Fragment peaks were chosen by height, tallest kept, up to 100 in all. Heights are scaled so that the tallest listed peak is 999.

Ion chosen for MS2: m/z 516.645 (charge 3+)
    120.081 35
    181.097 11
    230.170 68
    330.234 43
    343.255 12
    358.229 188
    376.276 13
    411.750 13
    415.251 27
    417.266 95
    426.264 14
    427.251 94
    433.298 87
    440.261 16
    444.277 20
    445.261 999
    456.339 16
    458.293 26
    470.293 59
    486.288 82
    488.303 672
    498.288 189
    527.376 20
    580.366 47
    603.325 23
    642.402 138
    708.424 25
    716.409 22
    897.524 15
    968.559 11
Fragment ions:
120.081  imm F
230.170  cleaved tag
343.255  b1
376.276  y1
433.298  y2
456.339  b2
527.376  b3
580.366  y3
642.402  b4
708.424  y5
897.524  b7
968.559  b8
Candidate: [TMT6plex]-LLADPTGAFGK[TMT6plex]
Match confidence: confident, 99%
Other possibilities: none
Modified residues: a TMT 6/10/11-plex tag on the N-terminus and a TMT 6/10/11-plex tag on K11 | Molecular formula: C66[13C]8H120N14[15N]2O19 | Explained intensity: 16% | Backbone bonds with an ion: 9 of 10 | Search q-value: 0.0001 | From protein: Peroxiredoxin-5 (A0ABI7YRC6) | Measured neutral mass: 1546.913 Da | Order not shown by the fragments: P5-T6

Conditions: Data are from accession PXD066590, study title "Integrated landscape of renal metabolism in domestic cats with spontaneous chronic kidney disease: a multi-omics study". The sample was sourced from Felis catus. The study profiles metabolic reprogramming in the kidneys of domestic cats with spontaneous chronic kidney disease, comparing healthy controls, early-stage (IRIS 1/2) and late-stage (IRIS 3/4) CKD. Renal cortex and medulla proteomes were measured with TMT 6-plex multiplexing, with pooled reference channels in every set, alongside serum metabolomics and tissue RNA-seq. The sample: material: kidney medulla. Proteolysis: trypsin. Instrument used: Orbitrap Fusion Lumos.